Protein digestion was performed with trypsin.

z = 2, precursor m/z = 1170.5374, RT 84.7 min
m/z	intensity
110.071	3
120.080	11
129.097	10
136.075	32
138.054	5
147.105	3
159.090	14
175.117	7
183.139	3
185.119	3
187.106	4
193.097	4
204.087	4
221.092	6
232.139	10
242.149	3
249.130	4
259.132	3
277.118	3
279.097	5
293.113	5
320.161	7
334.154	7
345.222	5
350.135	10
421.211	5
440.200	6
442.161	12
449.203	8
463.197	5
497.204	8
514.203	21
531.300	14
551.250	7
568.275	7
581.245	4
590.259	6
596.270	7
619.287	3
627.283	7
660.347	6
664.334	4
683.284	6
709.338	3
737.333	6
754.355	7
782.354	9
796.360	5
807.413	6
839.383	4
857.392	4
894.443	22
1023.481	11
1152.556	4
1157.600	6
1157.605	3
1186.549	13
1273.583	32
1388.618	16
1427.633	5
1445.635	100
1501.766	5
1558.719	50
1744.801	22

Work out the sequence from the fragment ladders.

With m/z 1170.5374 and charge 2+, the precursor has a neutral mass of 2339.060 Da.

y ions read from the C-terminal end; the starting point is water plus a proton (19.018):
y1 175.117: +156.099 = R
y2 232.139: +57.022 = G
y3 345.222: +113.083 = L/I
y4 531.300: +186.078 = W
y5 660.347: +129.047 = E
y6 807.413: +147.066 = F
y7 894.443: +87.030 = S
y8 1023.481: +129.038 = E
y9 1186.549: +163.068 = Y
y10 1273.583: +87.034 = S
y11 1388.618: +115.035 = D
y12 1445.635: +57.017 = G
y13 1558.719: +113.084 = L/I
y14 1744.801: +186.082 = W
Last y -> MH+ (whole peptide): 595.27 = a stretch that the mass alone does not identify

Series: b; read from: N-terminus; start: a proton (1.007):
b 320.161: +319.154 = tentatively R + Y, order unknown
b 449.203: +129.042 = E
b 596.270: +147.067 = F
b 782.354: +186.084 = W

Putting the steps together: (319.154 Da)EFWLGDSYESFEWLGR. This is not a full sequence. Any L could be I.

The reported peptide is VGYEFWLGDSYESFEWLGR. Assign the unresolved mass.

319.154: VGY, 319.153 by calculation
The peptide's calculated mass is 2339.053 Da.

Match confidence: 99%
Assigned peaks: y1 (175.117) | y2 (232.139) | y3 (345.222) | y4 (531.300) | y5 (660.347) | y6 (807.413) | y7 (894.443) | y8 (1023.481) | y9 (1186.549) | y10 (1273.583) | y11 (1388.618) | y12 (1445.635) | y13 (1558.719) | y14 (1744.801) | b3 (320.161) | b4 (449.203) | b5 (596.270) | b6 (782.354) | y12-18 (1427.633) | a4 (421.211) | a5 (568.275) | a6 (754.355) | int. GY-28 (193.097) | int. GY (221.092) | int. EF (277.118) | int. YE (293.113) | int. FW (334.154) | int. GYE (350.135) | int. EFW (463.197) | int. GYEF (497.204) | imm(F) (120.080) | imm(Y) (136.075) | imm(W) (159.090)